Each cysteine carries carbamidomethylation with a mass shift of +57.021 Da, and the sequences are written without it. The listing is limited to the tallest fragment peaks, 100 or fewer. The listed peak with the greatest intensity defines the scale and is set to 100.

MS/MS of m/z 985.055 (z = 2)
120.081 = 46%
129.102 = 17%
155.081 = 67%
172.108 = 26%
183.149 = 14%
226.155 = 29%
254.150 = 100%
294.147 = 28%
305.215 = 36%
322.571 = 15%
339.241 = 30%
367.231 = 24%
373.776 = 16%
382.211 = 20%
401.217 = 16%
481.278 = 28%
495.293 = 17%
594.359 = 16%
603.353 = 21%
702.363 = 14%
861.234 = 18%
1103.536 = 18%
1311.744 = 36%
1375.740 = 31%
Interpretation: VGAPGVLPFGVAMVAPVIM[Oxidation]K
ID confidence: 90%
Modifications: oxidation on M19
Chemical formula: C92H153N21O22S2
Monoisotopic mass: 1968.0940 Da
Backbone bonds with an ion: 5 of 19
From protein: Acyl-CoA dehydrogenase (H16_A1067, Q0KCR3)
Position in protein: 84-103
Observed mass: 1968.095 Da
Stretches of unproven order: V1-G5, P8-A15, P16-I18, M19-K20
Ion assignments: {"120.081": "imm. F", "129.102": "a2", "254.150": "PGV internal", "294.147": "y2", "367.231": "PGVL internal", "382.211": "b5", "401.217": "PFGV internal", "481.278": "b6", "594.359": "b7", "603.353": "y5", "1311.744": "y13-CH4SO", "1375.740": "y13"}

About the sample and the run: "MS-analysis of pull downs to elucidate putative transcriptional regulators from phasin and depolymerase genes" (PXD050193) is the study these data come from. The biological material was derived from Cupriavidus necator H16. Experimental condition: strain: Re2058/pCB113 (derived from H16); material: promoter pull-down eluate from crude protein extract; medium: mineral salts medium with canola oil and urea; treatment: promoter DNA pull-down. Digestion: trypsin. The instrument in this experiment was Q Exactive HF. Note that fragments of known charge are reported as if singly charged.